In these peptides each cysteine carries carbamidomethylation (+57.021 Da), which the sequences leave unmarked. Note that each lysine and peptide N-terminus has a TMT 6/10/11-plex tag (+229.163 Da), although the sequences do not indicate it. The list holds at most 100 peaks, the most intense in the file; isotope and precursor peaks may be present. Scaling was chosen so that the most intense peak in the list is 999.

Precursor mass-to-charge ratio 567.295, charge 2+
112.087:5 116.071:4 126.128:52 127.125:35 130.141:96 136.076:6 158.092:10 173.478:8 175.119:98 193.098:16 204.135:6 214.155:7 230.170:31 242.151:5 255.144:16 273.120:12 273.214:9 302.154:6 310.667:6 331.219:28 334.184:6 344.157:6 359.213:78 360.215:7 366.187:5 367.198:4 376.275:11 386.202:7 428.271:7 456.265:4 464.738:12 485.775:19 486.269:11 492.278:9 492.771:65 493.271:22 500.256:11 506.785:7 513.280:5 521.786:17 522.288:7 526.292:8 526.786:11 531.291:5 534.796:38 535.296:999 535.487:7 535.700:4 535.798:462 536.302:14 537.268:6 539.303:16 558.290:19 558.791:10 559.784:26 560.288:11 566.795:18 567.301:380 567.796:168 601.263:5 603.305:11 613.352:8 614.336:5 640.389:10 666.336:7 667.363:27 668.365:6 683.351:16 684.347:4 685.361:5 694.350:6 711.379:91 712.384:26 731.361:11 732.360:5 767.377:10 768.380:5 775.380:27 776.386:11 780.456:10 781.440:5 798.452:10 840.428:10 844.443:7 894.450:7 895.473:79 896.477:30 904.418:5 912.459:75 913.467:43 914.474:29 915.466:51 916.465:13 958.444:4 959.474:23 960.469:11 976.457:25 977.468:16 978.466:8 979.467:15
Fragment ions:
112.087 → R-NH3 immonium
126.128 → tag reporter
127.125 → tag reporter
130.141 → tag reporter
158.092 → y1-NH3
175.119 → y1
230.170 → cleaved tag
273.120 → y2-NH3
331.219 → a1
359.213 → b1
360.215 → b1 13C
386.202 → y3-NH3
428.271 → a2
456.265 → b2
513.280 → y4-H2O
531.291 → y4
535.296 → precursor-CH4SO++
535.798 → precursor-CH4SO++ 13C
536.302 → precursor-CH4SO++ 13C2
539.303 → b3-CH4SO
558.290 → precursor-H2O++
558.791 → precursor-H2O++ 13C
603.305 → b3
667.363 → b4-CH4SO
668.365 → b4-CH4SO 13C
711.379 → y6-CH4SO
712.384 → y6-CH4SO 13C
731.361 → b4
732.360 → b4 13C
775.380 → y6
776.386 → y6 13C
844.443 → b5
895.473 → b6-CH4SO
896.477 → b6-CH4SO 13C
959.474 → b6
960.469 → b6 13C
Possible sequences:
1. EPM(+15.99)QLDR (98%)
Theoretical neutral mass: 1132.5749 Da; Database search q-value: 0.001; Protein match: Uncharacterized protein (CHLRE_10g433800v5, A0A2K3DA14); Order not shown by the fragments: none

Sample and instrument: Species: Chlamydomonas reinhardtii. Conditions of this sample: material: extracellular vesicles from culture medium. Peptides were generated by digestion with trypsin. MS instrument: Orbitrap Fusion | fragmentation: HCD.